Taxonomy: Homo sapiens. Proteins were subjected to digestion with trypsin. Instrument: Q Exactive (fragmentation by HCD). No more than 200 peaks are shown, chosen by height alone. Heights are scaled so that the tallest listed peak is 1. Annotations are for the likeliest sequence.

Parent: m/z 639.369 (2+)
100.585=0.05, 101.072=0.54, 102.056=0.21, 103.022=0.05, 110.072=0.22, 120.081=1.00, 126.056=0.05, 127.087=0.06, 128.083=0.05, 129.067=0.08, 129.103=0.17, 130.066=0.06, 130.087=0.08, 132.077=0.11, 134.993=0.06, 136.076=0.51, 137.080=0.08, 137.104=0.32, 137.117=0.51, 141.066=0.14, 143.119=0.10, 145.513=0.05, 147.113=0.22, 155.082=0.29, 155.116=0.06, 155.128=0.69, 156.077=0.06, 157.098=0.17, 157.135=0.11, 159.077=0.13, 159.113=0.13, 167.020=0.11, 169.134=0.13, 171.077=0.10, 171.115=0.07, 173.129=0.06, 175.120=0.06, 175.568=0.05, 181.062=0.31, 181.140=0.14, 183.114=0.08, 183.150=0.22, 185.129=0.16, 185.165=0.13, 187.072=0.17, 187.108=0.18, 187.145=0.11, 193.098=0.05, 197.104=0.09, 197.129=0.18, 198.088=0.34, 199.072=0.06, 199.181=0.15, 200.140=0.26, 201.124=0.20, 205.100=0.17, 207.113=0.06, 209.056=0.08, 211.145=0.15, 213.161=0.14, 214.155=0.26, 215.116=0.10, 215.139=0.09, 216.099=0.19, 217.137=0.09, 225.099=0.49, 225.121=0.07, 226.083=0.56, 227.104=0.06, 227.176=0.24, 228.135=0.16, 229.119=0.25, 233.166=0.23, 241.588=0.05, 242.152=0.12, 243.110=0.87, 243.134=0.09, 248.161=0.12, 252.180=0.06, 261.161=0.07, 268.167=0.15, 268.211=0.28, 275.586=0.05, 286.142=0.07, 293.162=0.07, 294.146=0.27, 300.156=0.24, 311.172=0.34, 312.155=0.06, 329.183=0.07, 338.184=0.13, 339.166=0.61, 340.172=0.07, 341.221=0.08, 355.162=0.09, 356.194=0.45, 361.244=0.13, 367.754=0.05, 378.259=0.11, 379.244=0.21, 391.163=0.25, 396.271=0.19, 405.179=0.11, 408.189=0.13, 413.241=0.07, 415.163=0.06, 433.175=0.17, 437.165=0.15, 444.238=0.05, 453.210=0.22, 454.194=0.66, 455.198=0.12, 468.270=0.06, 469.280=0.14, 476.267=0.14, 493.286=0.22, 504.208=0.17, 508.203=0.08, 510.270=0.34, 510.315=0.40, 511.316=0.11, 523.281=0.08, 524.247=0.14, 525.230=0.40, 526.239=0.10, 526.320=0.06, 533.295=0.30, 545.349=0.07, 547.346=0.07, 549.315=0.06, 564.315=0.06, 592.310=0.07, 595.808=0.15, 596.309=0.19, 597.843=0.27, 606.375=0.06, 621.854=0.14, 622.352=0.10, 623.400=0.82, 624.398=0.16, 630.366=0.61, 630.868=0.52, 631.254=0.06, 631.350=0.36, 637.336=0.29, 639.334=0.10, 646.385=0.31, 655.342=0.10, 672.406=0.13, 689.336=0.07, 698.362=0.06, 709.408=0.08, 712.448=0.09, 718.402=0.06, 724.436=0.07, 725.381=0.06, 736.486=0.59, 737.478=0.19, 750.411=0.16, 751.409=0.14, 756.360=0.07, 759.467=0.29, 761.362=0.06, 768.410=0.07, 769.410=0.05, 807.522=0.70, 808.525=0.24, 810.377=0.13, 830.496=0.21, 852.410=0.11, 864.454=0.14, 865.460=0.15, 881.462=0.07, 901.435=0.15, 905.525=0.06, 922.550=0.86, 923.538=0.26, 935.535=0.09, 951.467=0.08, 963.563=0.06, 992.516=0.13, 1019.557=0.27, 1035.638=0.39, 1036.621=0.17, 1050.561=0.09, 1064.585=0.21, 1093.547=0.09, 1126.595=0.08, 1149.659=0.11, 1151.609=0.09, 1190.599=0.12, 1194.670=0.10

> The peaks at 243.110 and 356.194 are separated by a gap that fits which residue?
The residue matching the gap of 113.084 is leucine or isoleucine (L/I), residue mass 113.084.

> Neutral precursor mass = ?
Neutral mass: 1276.723 Da; formula: (m/z − 1.00728) × 2.

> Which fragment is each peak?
{"155.128": "y1", "268.211": "y2", "396.271": "y3", "510.315": "y4", "623.400": "y5", "736.486": "y6", "807.522": "y7", "922.550": "y8", "1035.638": "y9", "243.110": "b2", "356.194": "b3", "655.342": "b6", "137.117": "y1-H2O", "378.259": "y3-H2O", "379.244": "y3-NH3", "493.286": "y4-NH3", "606.375": "y5-NH3", "905.525": "y8-NH3", "225.099": "b2-H2O", "226.083": "b2-NH3", "338.184": "b3-H2O", "339.166": "b3-NH3", "453.210": "b4-H2O", "454.194": "b4-NH3", "524.247": "b5-H2O", "525.230": "b5-NH3", "637.336": "b6-H2O", "750.411": "b7-H2O", "864.454": "b8-H2O", "992.516": "b9-H2O", "101.072": "a1", "215.116": "a2", "630.366": "precursor-H2O^2+", "157.135": "AL-CO internal", "159.077": "DA-CO internal", "185.129": "AL internal", "187.072": "DA internal", "199.181": "LL-CO internal", "200.140": "NL-CO internal", "201.124": "LD-CO internal", "214.155": "QL-CO internal", "227.176": "LL internal", "228.135": "NL internal", "229.119": "LD internal", "242.152": "QL internal", "300.156": "LDA internal", "341.221": "LLN internal", "413.241": "LDAL internal", "469.280": "LLNQ internal", "340.172": "b3-NH3 13C", "455.198": "b4-NH3 13C", "511.316": "y4 13C", "624.398": "y5 13C", "630.868": "precursor-H2O^2+ 13C", "751.409": "b7-H2O 13C", "808.525": "y7 13C", "865.460": "b8-H2O 13C"}

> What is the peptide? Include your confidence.
QNLDALLNQLK[Label:13C(6)15N(2)] (near certain)

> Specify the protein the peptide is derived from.
Cytoplasmic dynein 1 heavy chain 1 (DYNC1H1, Q14204), residues 1361 to 1371.